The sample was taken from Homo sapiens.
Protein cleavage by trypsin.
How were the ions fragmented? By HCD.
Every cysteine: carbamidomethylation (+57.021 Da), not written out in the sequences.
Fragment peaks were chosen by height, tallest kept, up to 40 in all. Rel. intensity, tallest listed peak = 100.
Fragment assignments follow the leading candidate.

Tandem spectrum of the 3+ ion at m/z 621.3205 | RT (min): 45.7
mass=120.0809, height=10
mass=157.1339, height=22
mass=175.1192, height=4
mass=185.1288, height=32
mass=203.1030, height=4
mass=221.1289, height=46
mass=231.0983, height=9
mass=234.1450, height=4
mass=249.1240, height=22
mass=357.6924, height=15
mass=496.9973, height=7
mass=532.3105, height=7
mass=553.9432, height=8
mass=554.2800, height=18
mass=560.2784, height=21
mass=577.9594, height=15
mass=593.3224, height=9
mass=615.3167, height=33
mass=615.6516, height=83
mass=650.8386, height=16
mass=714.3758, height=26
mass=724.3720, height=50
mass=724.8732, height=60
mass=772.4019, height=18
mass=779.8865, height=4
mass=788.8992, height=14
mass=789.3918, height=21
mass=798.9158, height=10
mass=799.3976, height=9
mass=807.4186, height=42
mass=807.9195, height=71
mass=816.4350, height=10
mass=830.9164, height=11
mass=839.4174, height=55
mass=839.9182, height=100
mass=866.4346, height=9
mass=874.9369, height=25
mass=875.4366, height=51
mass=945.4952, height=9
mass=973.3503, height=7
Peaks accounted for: y2 = 234.1450, y5 = 532.3105, y7 = 816.4350, y10 2+ = 593.3224, y11 2+ = 650.8386, y12 2+ = 724.3720, y13 2+ = 788.8992, y14 2+ = 839.4174, y15 2+ = 874.9369, b2 = 185.1288, y13-H2O 2+ = 779.8865, a2 = 157.1339, precursor-H2O 3+ = 615.3167, precursor-NH3 3+ = 615.6516, TE-CO internal = 203.1030, TE internal = 231.0983, immonium F = 120.0809, y12 2+ isotope = 724.8732, y14 2+ isotope = 839.9182, y15 2+ isotope = 875.4366
Proposed peptide: IATEFN(deam)QLQFHAVQSK (prob. 0.60) or IATEFNQLQ(deam)FHAVQSK (prob. 0.30) or IATEFNQ(deam)LQFHAVQSK (prob. 0.10)
The doubt is over which residue is modified.
Source protein: Conserved oligomeric Golgi complex subunit 2 (COG2, Q14746) | Measured neutral mass: 1860.940 Da